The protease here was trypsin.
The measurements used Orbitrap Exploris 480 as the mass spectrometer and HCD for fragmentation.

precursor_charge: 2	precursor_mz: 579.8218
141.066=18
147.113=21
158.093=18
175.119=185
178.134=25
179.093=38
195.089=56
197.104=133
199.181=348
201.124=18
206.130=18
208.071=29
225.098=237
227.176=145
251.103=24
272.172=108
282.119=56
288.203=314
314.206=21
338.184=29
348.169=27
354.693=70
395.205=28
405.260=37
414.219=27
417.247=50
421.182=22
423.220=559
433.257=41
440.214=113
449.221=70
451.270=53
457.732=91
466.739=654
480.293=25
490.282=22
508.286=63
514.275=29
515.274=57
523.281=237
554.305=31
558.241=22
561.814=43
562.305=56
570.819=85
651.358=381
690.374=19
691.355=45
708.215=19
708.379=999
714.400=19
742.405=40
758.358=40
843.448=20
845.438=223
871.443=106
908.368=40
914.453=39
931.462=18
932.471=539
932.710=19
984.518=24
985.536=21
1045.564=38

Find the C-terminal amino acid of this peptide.
Arginine, R.

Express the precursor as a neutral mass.
1157.629 Da; that is (m/z − 1.00728) times 2.

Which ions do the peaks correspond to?
175.119 is y1+ +R, 288.203 is y2+ +L, 417.247 is y3+ +E, 554.305 is y4+ +H, 651.358 is y5+ +P, 708.379 is y6+ +G, 354.693 is y6++, 845.438 is y7+ +H, 423.220 is y7++, 932.471 is y8+ +S, 466.739 is y8++, 1045.564 is y9+ +L, 523.281 is y9++, 227.176 is b2+ +LL, 314.206 is b3+ +S, 451.270 is b4+ +H, 508.286 is b5+ +G, 742.405 is b7+ +PH, 871.443 is b8+ +E, 984.518 is b9+ +L, 158.093 is y1-NH3+, 690.374 is y6-H2O+, 691.355 is y6-NH3+, 414.219 is y7-H2O++, 914.453 is y8-H2O+, 457.732 is y8-H2O++, 514.275 is y9-H2O++, 433.257 is b4-H2O+, 490.282 is b5-H2O+, 199.181 is a2+, 480.293 is a5+, 843.448 is a8+, 570.819 is p-H2O++, 195.089 is internal-HG, 197.104 is internal-SH-CO, 201.124 is internal-LS, 225.098 is internal-SH, 282.119 is internal-SHG, 338.184 is internal-LSH, 395.205 is internal-LSHG, 421.182 is internal-GPHE

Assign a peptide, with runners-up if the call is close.
LLSHGPHELR, 0.99

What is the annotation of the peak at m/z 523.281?
At m/z 523.281 the ion is y9++, which denotes the last 9 residues (LSHGPHELR), charge 2+.